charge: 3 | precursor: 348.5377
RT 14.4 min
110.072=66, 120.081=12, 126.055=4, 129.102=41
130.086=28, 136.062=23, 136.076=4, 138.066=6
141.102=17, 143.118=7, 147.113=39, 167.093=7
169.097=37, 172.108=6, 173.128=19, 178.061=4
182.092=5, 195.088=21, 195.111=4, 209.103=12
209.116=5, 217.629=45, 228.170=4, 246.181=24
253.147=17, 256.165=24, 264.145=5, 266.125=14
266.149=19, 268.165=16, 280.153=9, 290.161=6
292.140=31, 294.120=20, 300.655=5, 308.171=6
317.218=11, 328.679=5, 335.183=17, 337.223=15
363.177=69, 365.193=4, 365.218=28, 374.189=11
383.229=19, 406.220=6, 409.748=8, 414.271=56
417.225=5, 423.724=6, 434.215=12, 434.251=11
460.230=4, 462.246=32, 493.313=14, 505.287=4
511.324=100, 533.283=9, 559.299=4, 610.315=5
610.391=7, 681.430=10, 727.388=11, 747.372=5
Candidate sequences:
1) APGHAVPPAVK - 0.99
Mods: none
Calculated monoisotopic mass: 1042.5924 Da
Error: -1.0 ppm
Backbone bonds with an ion: 9 of 10
Precursor neutral mass: 1042.591 Da
Peak labels: y5 at 511.324; b4 at 363.177; immonium H at 110.072; y4 at 414.271; y1-H2O at 129.102; y1 at 147.113; b2 at 169.097; internal PGHAV at 462.246; internal PGH at 292.140; y1-NH3 at 130.086; internal AVPP at 365.218; y5++ at 256.165; y2 at 246.181; internal GH at 195.088; internal PPA at 266.149; a4 at 335.183; a2 at 141.102; internal AVP at 268.165; internal GHA at 266.125; internal HA at 209.103; b5 at 434.215; b8 at 727.388; y3 at 317.218; y7 at 681.430; b6 at 533.283; y8++ at 409.748; y6 at 610.391; internal GH-CO at 167.093; internal HAV at 308.171; a5 at 406.220; b4++ at 182.092; a6 at 505.287; internal PP at 195.111; y2-H2O at 228.170; internal PGHAVP at 559.299; internal GHAV at 365.193

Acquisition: Source organism: Homo sapiens. Experimental condition: strain: EBV-transformed B-lymphoblastoid cell line; material: cells; medium: RPMI with 10% fetal calf serum; extract: HLA-DQ bound peptides, anti-DQ affinity purification and acid elution; method: nano-LC C18, Q Exactive data-dependent acquisition, positive mode. Fragmentation type: HCD.